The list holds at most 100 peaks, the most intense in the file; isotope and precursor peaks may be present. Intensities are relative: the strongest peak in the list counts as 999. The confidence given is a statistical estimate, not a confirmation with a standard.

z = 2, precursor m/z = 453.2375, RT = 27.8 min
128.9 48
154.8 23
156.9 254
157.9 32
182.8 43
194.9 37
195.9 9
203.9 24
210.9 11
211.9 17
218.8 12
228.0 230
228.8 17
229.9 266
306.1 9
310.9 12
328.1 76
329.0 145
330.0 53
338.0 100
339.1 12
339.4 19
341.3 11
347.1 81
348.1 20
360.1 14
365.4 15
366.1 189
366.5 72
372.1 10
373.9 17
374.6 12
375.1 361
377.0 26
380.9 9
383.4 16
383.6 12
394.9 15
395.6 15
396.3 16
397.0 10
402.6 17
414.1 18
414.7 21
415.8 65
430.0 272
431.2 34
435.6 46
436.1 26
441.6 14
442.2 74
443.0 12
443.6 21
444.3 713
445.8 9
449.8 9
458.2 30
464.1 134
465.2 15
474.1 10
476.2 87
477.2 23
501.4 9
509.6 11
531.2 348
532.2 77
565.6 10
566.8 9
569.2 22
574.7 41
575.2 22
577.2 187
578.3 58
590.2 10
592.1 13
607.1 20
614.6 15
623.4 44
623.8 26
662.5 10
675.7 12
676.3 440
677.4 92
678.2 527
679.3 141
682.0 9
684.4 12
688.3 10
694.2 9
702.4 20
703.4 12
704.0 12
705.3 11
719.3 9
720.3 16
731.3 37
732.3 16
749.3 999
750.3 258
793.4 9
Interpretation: GVAFTPEGK
Reliability: 80%
Neutral mass: 904.460 Da
Marked peaks: y7 (749.3); precursor-H2O++ (444.3); y6 (678.2); b4 (375.1); y5 (531.2); y4 (430.0); y7 isotope (750.3); b2 (156.9); b3 (228.0); y7-H2O++ (366.1); y6 isotope (679.3); b5 (476.2); a4 (347.1); y5 isotope (532.2); y4 isotope (431.2); b5-H2O (458.2); y2 (203.9); b5 isotope (477.2); b7 (702.4); b7 isotope (703.4)

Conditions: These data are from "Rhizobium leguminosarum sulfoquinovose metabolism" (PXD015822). Species of origin: Rhizobium cf. leguminosarum. Experimental condition: material: whole cell lysate; treatment: sulfoquinovose. Proteins were subjected to digestion with trypsin. The spectra come from LTQ Orbitrap Elite, and fragmentation was by CID. Expect fragment mass errors of up to 0.5 m/z.